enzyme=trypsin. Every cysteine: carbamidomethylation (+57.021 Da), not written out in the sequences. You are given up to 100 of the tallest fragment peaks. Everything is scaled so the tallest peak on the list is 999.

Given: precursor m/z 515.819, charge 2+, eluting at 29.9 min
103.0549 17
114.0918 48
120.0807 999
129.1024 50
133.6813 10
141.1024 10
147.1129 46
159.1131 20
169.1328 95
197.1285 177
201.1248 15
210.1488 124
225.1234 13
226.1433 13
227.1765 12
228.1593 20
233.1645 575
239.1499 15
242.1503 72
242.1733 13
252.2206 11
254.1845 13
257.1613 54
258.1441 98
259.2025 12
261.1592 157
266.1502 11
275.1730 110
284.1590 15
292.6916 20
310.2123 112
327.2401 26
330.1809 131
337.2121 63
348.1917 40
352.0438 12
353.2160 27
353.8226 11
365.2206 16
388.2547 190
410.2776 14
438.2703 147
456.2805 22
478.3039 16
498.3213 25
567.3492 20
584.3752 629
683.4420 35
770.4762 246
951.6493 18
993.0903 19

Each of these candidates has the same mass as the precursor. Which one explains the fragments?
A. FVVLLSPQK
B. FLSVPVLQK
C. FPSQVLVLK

B: FLSVPVLQK. Ion types: b and y; matched: 2 for A, 9 for B and 1 for C.

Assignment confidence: 0.99
Identified fragments:
147.1129: y1
275.1730: y2
388.2547: y3
584.3752: y5
292.6916: y5^2
683.4420: y6
770.4762: y7
261.1592: b2
348.1917: b3
129.1024: y1-H2O
257.1613: y2-H2O
258.1441: y2-NH3
567.3492: y5-NH3
330.1809: b3-H2O
233.1645: a2
169.1328: int. VP-CO
197.1285: int. VP
201.1248: int. LS
242.1503: int. LQ
266.1502: int. SVP-H2O
284.1590: int. SVP
310.2123: int. PVL
438.2703: int. PVLQ
120.0807: imm(F)